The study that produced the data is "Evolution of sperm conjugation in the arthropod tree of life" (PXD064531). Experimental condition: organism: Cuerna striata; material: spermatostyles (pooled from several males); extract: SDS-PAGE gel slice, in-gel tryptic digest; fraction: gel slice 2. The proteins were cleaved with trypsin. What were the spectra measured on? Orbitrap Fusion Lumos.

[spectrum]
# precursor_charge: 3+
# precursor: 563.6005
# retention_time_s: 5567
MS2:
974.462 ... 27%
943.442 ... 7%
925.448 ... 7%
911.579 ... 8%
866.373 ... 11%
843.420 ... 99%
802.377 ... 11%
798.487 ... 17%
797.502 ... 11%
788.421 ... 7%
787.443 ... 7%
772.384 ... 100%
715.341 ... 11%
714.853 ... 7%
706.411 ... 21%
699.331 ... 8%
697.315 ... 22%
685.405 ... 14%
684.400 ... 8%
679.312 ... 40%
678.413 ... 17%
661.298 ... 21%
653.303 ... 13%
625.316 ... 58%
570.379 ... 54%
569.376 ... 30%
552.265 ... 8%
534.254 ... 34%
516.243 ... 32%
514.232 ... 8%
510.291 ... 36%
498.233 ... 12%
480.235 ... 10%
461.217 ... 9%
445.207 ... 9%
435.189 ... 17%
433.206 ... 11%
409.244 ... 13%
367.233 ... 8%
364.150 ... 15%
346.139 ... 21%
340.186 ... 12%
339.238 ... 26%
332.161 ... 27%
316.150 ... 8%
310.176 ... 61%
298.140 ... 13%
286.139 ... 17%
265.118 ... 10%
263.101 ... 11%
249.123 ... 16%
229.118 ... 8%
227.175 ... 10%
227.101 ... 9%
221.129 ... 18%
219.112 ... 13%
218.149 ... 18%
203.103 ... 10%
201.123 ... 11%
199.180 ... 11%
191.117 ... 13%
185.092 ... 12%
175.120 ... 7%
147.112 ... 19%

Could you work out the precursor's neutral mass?
The expression (m/z − 1.00728) × 3 evaluates to 1687.780 Da.

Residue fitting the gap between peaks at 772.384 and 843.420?
The spacing comes out at 71.036. That corresponds to alanine (A), residue mass 71.037.

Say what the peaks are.
147.112 → y1
185.092 → b2-H2O
191.117 → internal AF-CO
201.123 → internal TV
203.103 → b2
219.112 → internal AF
221.129 → internal TF-CO
249.123 → internal TF
263.101 → internal FD
265.118 → internal TY
286.139 → b3-H2O
298.140 → internal DTV-H2O
310.176 → y2
316.150 → internal DTV
346.139 → internal FDT-H2O
364.150 → internal FDT
409.244 → y3
433.206 → b4-H2O
435.189 → internal AFDT
510.291 → y4
534.254 → b5-H2O
552.265 → b5
625.316 → y5
697.315 → b6-H2O
772.384 → y6
843.420 → y7
974.462 → y8

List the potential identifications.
{"TTTFTYMAFDTVYK": "confident, 99%"}

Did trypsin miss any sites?
No, none.

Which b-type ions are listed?
b2 and b5.

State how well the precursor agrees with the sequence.
The calculated m/z comes out at 563.6007, for an error of -0.4 ppm.